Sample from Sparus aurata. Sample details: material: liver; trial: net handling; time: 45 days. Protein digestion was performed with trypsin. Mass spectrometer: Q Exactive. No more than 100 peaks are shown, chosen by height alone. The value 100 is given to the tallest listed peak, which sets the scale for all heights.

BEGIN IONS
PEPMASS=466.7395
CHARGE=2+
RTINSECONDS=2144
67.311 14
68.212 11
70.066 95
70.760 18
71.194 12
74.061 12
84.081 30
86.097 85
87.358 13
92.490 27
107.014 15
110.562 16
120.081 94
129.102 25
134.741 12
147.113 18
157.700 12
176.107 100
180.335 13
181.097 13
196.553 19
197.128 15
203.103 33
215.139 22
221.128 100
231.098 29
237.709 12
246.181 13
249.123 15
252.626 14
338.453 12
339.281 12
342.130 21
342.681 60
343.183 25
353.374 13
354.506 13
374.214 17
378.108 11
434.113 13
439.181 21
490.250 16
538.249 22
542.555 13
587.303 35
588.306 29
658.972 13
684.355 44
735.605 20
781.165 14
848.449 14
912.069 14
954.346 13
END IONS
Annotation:
221.13	a2
70.07	imm(P)
120.08	imm(F)
342.68	y6++
684.36	y6
587.30	y5
84.08	imm(K-NH3)
129.10	y1-H2O
343.18	y6++ M+1
538.25	internal PPDEV
439.18	internal PPDE
342.13	internal PDE
147.11	y1
490.25	y4
249.12	b2
246.18	y2
74.06	imm(T)
First choice: FTPPDEVK (prob. 0.99)
PTMs: none
Molecular formula: C43H65N9O14
Theoretical neutral mass: 931.4651 Da
Bond coverage: 5 of 7
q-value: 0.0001